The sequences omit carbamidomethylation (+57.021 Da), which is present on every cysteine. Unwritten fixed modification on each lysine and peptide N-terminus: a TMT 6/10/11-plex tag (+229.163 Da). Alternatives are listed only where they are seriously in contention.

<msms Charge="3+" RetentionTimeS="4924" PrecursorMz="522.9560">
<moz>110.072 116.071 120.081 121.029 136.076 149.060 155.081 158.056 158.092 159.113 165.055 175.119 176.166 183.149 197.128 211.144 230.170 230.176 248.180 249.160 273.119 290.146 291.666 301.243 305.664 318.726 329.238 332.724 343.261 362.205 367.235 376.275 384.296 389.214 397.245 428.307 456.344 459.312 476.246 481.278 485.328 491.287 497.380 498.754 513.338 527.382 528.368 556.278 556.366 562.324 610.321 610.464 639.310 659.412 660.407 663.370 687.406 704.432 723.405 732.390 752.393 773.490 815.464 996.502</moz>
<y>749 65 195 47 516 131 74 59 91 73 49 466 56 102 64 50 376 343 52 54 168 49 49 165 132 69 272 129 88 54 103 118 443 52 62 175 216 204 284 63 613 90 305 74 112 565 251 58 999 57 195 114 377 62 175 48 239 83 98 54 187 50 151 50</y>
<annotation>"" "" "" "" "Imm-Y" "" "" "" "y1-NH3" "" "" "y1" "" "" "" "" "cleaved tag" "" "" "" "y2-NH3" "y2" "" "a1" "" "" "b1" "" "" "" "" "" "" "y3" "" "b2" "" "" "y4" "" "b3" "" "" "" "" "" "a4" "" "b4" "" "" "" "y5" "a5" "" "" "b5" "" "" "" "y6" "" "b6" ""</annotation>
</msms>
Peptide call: VVGAMQLYSVDR, probability 0.99
Modified residues: only the fixed ones | Elemental formula: C66[13C]4H116N17[15N]O20S | Theoretical neutral mass: 1565.8439 Da | Backbone bonds with an ion: 11 of 11 | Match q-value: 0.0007 | Observed mass: 1565.846 Da

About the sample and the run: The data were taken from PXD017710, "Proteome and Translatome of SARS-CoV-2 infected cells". Species sampled: Homo sapiens. Sample details: run type: fraction series; material: cells; fraction: 5. Cleavage enzyme: trypsin. Fragmentation: HCD; instrument: Q Exactive HF.